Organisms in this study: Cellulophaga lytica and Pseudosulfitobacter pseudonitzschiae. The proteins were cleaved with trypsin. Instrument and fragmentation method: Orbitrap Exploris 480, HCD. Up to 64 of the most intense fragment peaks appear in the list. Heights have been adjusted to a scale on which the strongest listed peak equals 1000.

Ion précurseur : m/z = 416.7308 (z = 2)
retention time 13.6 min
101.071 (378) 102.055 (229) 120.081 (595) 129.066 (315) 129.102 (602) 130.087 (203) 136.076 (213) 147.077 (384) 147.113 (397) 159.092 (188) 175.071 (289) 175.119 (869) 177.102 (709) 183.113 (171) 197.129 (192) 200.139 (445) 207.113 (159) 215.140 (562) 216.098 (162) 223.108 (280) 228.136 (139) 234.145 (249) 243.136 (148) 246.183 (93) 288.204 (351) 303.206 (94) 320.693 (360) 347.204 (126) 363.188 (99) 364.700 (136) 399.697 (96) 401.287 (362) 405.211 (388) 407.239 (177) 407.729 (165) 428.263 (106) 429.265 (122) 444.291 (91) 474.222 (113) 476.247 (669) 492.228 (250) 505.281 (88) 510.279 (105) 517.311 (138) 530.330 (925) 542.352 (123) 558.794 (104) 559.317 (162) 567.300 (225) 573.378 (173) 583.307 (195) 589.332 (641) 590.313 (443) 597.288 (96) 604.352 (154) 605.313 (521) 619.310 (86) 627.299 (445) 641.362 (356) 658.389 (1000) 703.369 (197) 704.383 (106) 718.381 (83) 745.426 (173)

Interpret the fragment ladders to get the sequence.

Charge 2+ and m/z 416.7308 put the neutral mass of the precursor at 831.447 Da.

y series, read from the C-terminus, beginning at water plus a proton (19.018):
y1 175.119: +156.101 = R
y2 288.204: +113.085 = L/I
y3 401.287: +113.083 = L/I
y4 530.330: +129.043 = E
y5 658.389: +128.059 = Q
y6 745.426: +87.037 = S
Subtract the last y ion from the whole peptide (MH+): 87.03 = S

We match the spectrum to SSQEILR, calculated mass 831.445 Da. The ladders do not distinguish L from I.

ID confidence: confident
Annotation: 658.389 -> y5+ | 530.330 -> y4+ | 175.119 -> y1+ | 147.077 -> a2+ | 101.071 -> immonium Q | 401.287 -> y3+ | 320.693 -> y5-H2O++ | 641.362 -> y5-NH3+ | 288.204 -> y2+ | 175.071 -> b2+ | 102.055 -> immonium E | 745.426 -> y6+ | 407.729 -> prec-H2O++ | 364.700 -> y6-NH3++